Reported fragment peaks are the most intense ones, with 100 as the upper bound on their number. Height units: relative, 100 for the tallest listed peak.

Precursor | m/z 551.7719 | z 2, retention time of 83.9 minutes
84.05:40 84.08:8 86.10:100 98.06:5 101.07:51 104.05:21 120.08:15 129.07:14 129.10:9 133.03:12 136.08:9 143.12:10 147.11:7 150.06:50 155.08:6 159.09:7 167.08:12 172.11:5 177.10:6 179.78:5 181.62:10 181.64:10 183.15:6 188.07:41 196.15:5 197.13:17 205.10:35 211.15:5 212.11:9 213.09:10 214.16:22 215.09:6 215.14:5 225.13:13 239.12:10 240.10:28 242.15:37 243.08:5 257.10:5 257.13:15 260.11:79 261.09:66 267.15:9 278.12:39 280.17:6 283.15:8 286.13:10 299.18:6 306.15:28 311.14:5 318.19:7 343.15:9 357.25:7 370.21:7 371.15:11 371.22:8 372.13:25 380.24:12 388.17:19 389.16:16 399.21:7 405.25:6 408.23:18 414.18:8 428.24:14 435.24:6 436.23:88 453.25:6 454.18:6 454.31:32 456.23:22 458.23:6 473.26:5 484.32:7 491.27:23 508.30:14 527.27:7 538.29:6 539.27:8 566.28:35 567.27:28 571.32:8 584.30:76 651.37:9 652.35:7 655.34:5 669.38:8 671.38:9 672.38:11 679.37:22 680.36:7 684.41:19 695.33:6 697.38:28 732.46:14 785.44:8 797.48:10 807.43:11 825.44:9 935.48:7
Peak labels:
84.05,imm. Q-17
86.10,imm. L/I
101.07,a1
104.05,imm. M
150.06,y1
155.08,int GP
212.11,int GPG
214.16,a2
225.13,b2-17
242.15,b2
257.13,int QQ
260.11,y2-18
261.09,y2-17
278.12,y2
286.13,int PGM
299.18,b3
343.15,int GPGM
370.21,int IQQ
388.17,y3-18
389.16,y3-17
399.21,int PGMI
435.24,b5-18
436.23,b5-17
453.25,b5
527.27,int PGMIQ
566.28,b6-18
567.27,b6-17
584.30,b6
655.34,int PGMIQQ
669.38,a7
679.37,b7-18
680.36,b7-17
697.38,b7
807.43,b8-18
825.44,b8
935.48,b9-18
Interpretation: QLGPGMIQQM (99%)
Error: -1.7 ppm; Matched intensity: 57%; Precursor neutral mass: 1101.529 Da; Order not fixed by the main ion series: Q1-L2, P4-G5

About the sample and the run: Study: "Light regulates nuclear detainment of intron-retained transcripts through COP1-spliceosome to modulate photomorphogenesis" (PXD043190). Species of origin: Arabidopsis thaliana. Conditions of this sample: genotype: DCS2 overexpression (YFP tag); treatment: immunoprecipitation bait DCS2 (YFP tag). Enzyme used for proteolysis: trypsin. The mass spectrometer used was Orbitrap Fusion, with HCD as the fragmentation method.